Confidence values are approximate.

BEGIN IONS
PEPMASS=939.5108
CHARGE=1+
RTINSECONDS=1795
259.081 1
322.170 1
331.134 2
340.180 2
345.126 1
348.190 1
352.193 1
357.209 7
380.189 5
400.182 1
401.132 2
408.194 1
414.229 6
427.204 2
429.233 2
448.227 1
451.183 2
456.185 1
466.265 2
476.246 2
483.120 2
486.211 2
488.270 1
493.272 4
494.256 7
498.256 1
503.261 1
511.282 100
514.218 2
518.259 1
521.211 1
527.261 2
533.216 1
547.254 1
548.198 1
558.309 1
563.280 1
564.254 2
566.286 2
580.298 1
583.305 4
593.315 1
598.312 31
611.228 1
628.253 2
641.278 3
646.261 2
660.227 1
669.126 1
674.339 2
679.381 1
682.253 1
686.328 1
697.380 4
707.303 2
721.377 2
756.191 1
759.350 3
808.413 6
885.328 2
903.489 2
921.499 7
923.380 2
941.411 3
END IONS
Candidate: LEVSPGPQL, confident, 99%
Monoisotopic mass: 938.5073 Da; Intensity explained: 68%; Cleavages seen: 6 of 8; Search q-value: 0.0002; Taxon: Homo sapiens; Precursor neutral mass: 938.504 Da
Peak assignments: 511.282 y5; 598.312 y6; 357.209 y3; 921.499 precursor-H2O; 494.256 y5-NH3; 414.229 y4; 808.413 b8; 380.189 int. PGPQ; 697.380 y7; 583.305 b6; 429.233 b4; 580.298 y6-H2O

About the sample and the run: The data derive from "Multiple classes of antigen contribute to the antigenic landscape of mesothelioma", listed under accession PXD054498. Organism: Homo sapiens. Sample conditions: material: pleural effusion cells; clinical group: epithelioid malignant pleural mesothelioma; extract: HLA class I peptides (W6/32 immunoprecipitation). There was no protease digestion in this experiment. Data acquired on Bruker Daltonics timsTOF series.